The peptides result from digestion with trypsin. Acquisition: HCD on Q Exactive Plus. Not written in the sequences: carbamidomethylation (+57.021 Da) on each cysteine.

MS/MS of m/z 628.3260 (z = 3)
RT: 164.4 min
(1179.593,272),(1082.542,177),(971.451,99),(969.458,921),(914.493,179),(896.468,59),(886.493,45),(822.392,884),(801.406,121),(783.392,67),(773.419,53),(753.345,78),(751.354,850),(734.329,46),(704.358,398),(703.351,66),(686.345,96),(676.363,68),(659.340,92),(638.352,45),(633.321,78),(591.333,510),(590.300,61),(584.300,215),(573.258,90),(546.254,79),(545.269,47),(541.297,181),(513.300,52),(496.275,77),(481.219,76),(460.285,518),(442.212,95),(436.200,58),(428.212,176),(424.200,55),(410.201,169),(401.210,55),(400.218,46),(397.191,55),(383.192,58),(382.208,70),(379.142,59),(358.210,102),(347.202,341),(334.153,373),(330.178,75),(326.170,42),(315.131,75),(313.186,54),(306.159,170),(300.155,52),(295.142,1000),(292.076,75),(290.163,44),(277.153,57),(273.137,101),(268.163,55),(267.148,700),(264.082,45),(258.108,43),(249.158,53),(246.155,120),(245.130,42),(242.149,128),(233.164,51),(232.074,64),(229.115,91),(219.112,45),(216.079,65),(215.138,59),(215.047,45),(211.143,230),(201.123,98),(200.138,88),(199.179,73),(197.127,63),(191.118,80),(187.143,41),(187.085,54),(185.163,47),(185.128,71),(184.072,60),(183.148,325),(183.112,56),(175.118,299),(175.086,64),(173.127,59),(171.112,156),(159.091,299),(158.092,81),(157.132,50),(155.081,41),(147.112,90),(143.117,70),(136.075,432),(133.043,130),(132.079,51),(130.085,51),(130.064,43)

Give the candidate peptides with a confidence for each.
- LGAADLYPLFACMLTAR (99%)

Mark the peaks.
- 133.043: C(cam) immonium
- 136.075: Y immonium
- 143.117: a2
- 158.092: y1-17
- 171.112: b2
- 175.118: y1
- 183.148: PL-28 internal
- 187.143: LT-28 internal
- 191.118: FA-28 internal
- 197.127: LT-18 internal
- 201.123: DL-28 internal
- 211.143: PL internal
- 215.138: LT internal
- 219.112: FA internal
- 229.115: DL internal
- 232.074: AC internal
- 242.149: b3
- 245.130: ML internal
- 246.155: y2
- 249.158: LY-28 internal
- 258.108: AAD internal
- 264.082: CM-28 internal
- 277.153: LY internal
- 292.076: CM internal
- 300.155: ADL internal
- 313.186: b4
- 315.131: GAAD internal
- 330.178: y3-17
- 347.202: y3
- 358.210: PLF internal
- 379.142: FAC internal
- 400.218: a5
- 410.201: b5-18
- 428.212: b5
- 460.285: y4
- 513.300: a6
- 541.297: b6
- 590.300: y10^2+
- 676.363: a7
- 686.345: b7-18
- 704.358: b7
- 734.329: y6-17
- 751.354: y6
- 773.419: a8
- 783.392: b8-18
- 801.406: b8
- 822.392: y7
- 886.493: a9
- 914.493: b9
- 969.458: y8
- 1082.542: y9
- 1179.593: y10

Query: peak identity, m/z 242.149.
The ion at m/z 242.149 is b3, corresponding to the first 3 residues (LGA), charge 1+.

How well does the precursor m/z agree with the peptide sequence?
That is an error of +4.3 ppm, since the calculated m/z is 628.3233.